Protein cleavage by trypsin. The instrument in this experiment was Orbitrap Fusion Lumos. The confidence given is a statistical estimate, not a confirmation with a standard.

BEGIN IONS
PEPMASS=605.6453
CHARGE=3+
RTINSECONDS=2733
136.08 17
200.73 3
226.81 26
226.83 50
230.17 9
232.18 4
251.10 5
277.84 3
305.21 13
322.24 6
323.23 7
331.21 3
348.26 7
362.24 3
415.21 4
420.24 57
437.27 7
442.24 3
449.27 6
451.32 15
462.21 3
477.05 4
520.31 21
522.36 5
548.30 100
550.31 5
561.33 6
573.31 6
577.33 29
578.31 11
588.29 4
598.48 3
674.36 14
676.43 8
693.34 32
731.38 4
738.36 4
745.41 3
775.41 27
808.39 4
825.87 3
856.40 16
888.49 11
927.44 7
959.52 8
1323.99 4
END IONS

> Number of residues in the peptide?
The peptide has 14 residues.

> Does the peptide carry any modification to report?
Yep: a TMTpro tag on the N-terminus and deamidation on N4.

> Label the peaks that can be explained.
136.08 → imm Y
305.21 → whole tag
331.21 → y3
362.24 → b1
442.24 → y4-NH3
449.27 → b2
550.31 → a3
573.31 → y5
578.31 → b3
674.36 → y6
693.34 → b4
775.41 → y7
856.40 → b5
888.49 → y8
927.44 → b6
959.52 → y9

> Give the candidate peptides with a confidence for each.
1. (tmtpro)-GSEN(deam)YALTTNQGVR - 99%

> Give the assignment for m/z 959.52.
The peak at m/z 959.52 belongs to y9, i.e. the last 9 residues (ALTTNQGVR), charge 1+.

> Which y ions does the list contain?
y3, y5, y6, y7, y8 and y9.